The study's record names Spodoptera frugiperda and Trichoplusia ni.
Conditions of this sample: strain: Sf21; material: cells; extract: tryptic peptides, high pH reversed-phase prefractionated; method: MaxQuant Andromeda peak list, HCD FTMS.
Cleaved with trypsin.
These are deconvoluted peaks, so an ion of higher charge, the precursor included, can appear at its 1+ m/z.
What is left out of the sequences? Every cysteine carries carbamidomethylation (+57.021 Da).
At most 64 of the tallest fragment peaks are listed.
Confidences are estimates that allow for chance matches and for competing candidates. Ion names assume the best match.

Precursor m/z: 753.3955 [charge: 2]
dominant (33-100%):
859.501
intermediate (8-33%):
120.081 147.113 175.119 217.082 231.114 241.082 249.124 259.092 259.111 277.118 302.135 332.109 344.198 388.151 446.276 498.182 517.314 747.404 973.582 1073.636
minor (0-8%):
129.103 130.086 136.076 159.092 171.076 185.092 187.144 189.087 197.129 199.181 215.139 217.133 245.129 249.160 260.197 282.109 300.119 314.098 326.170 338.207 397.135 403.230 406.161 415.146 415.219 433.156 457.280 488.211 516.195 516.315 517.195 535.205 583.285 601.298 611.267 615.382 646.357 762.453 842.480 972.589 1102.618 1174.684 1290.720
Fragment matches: 175.12 y_1, 403.23 y_3, 516.32 y_4, 615.38 y_5, 762.45 y_6, 859.50 y_7, 972.59 y_8, 1073.64 y_9, 1174.68 y_10, 217.08 b_2, 332.11 b_3, 433.16 b_4, 842.48 y_7-NH3, 314.10 b_3-H2O, 415.15 b_4-H2O, 516.20 b_5-H2O, 189.09 a_2, 187.14 TL-CO internal, 197.13 TL-H2O internal, 215.14 TL internal, 217.13 PF-CO internal, 245.13 PF internal, 344.20 PFV internal, 457.28 LPFV internal, 120.08 F immonium
Peptide call: TDDTTLPFVLLDR (99%)
PTMs: none; Elemental formula: C67H108N16O23; Theoretical neutral mass: 1504.7773 Da; Precursor error: -0.6 ppm; Matched intensity: 48%; Backbone bonds with an ion: 10 of 12; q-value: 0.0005; Precursor neutral mass: 1504.776 Da; Order taken from the database: T1-D2, L11-D12